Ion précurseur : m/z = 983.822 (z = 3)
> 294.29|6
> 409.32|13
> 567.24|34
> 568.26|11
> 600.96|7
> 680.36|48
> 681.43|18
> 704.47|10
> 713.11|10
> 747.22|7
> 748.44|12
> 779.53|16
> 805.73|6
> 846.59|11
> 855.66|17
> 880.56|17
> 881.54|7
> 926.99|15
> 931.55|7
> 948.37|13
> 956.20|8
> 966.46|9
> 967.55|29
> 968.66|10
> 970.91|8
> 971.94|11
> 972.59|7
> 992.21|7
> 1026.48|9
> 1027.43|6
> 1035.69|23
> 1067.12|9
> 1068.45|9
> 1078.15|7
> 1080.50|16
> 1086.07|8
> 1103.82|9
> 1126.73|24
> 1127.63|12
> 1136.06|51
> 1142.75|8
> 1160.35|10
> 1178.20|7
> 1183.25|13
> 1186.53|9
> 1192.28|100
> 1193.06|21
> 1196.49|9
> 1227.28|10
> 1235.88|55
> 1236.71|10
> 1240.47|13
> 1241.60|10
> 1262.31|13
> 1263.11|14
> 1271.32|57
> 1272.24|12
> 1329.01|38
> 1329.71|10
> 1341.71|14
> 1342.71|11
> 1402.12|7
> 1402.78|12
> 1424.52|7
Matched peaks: 294.29 [y2] | 409.32 [y3] | 567.24 [y5] | 680.36 [y6] | 779.53 [y7] | 880.56 [y8] | 967.55 [y9] | 1240.47 [y11] | 1341.71 [y12] | 1026.48 [b8] | 1196.49 [b10] | 1424.52 [b12] | 713.11 [b12^2] | 748.44 [b13^2] | 855.66 [b15^2] | 992.21 [b17^2] | 1035.69 [b18^2] | 1086.07 [b19^2] | 1192.28 [b21^2] | 1235.88 [b22^2] | 1271.32 [b23^2] | 1329.01 [b24^2] | 846.59 [b15-H2O^2] | 1126.73 [b20-H2O^2] | 1183.25 [b21-H2O^2] | 1262.31 [b23-H2O^2] | 1080.50 [y10 or b9-NH3] | 568.26 [y5 M+1] | 681.43 [y6 M+1] | 881.54 [y8 M+1] | 968.66 [y9 M+1] | 1027.43 [b8 M+1] | 1241.60 [y11 M+1] | 1342.71 [y12 M+1]
Candidate: KQDFTYNEAVEVAITC(cam)LSTVLSADFK (prob. 0.99)
PTMs: carbamidomethylation on C16
Calculated mass: 2948.4477 Da
Explained intensity: 67%
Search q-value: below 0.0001
Observed mass: 2948.444 Da
Stretches of unproven order: K1-E8, A9-V10, E11-V12, C16-L17, F25-K26

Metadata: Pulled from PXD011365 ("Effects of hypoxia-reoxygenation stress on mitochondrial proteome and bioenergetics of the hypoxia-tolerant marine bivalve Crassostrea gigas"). The analysed material came from Magallana gigas. Sample conditions: material: gill mitochondria; extract: phosphoprotein-enriched mitochondrial proteins. The proteins were cleaved with trypsin. MS2 resolution: low (0.5 m/z tolerance).